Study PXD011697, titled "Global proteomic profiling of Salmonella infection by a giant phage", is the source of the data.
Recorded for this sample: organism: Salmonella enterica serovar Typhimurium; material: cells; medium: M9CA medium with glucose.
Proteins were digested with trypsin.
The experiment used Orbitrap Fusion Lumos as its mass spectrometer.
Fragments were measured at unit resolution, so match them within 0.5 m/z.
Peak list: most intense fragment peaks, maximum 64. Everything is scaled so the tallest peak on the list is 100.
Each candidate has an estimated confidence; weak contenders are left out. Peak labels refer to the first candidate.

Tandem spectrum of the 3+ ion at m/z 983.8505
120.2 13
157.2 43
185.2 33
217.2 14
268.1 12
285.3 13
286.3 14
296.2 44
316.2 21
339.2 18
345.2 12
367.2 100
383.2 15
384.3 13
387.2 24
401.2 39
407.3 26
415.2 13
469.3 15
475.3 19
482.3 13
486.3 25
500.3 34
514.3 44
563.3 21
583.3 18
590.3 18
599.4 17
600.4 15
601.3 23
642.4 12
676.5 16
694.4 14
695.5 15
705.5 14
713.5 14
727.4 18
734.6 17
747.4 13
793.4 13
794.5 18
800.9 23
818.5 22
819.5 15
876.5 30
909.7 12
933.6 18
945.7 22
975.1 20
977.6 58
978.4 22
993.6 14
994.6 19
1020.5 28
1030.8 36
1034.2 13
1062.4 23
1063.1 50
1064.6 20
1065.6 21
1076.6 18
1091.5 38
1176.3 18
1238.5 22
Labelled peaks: imm. F 120.2, a2 157.2, b2 185.2, b3-H2O 268.1, b3 286.3, b4-H2O 383.2, b4 401.2, y3 407.3, b5-H2O 482.3, b5 500.3, y4 563.3, b6 599.4, y5 676.5, b7-H2O 695.5, b7 or b15++ 713.5, y12++ 734.6, y6 747.4, y7 876.5, y8 977.6, y19++ 1034.2, y9 1076.6, y22++ 1176.3
Call: AITDVVNIGIGGSDLGPFM[+15.9949]VTEALRPYK (70%)